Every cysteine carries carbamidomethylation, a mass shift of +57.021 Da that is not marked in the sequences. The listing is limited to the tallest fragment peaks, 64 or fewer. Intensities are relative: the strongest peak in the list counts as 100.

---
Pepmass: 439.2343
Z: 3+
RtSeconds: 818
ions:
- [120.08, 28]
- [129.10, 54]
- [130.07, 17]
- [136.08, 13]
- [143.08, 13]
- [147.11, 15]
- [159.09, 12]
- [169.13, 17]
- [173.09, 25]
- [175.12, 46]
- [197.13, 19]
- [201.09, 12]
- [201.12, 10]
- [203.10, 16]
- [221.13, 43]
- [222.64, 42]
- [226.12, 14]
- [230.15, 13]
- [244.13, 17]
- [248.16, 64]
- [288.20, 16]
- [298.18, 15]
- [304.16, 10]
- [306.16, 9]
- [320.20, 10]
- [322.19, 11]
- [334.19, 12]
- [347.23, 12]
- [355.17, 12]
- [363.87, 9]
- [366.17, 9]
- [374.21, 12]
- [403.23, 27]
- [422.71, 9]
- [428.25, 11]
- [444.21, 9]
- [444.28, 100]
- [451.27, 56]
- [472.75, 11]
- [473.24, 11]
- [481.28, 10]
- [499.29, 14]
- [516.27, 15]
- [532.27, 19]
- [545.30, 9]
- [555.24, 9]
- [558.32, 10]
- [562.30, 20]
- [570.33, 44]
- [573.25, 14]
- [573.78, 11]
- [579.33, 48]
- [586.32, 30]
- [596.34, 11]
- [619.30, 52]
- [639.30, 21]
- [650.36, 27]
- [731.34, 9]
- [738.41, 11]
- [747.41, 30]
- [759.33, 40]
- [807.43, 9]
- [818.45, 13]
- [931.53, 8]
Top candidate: AEDKEWIPVTK
Confidence: 0.99
Modified residues: none; Chemical formula: C60H94N14O19; Precursor error: -0.7 ppm; Share of listed intensity explained: 33%; Bonds covered: 8 of 10; Taxon: Mus musculus; Order not shown by the fragments: A1-E2, D3-K4
Interpreted peaks: y1-H2O = 129.10; y1 = 147.11; imm(W) = 159.09; a2 = 173.09; b2 = 201.09; y4²⁺ = 222.64; y2-H2O = 230.15; y2 = 248.16; int(PVT) = 298.18; y3 = 347.23; b4 = 444.21; y4 = 444.28; b5-H2O = 555.24; b5 = 573.25; a6 = 731.34; b6 = 759.33
Likely interfering peptide: GASKEILSEVER, charge 3, m/z 439.90; its peaks: y1 = 175.12; y2 = 304.16; y3 = 403.23; b5 = 473.24; y4 = 532.27; b6 = 586.32; y5 = 619.30

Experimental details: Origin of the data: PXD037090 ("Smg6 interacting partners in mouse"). Species of origin: Mus musculus. Conditions of this sample: material: chromatoid body from testis; genotype: control (Smg6 floxed, Ngn3-Cre negative); extract: DDX4 immunoprecipitation (chromatoid body isolation). The peptides come from proteins digested with trypsin. For these measurements the instrument was LTQ Orbitrap Elite and fragmentation was done by HCD.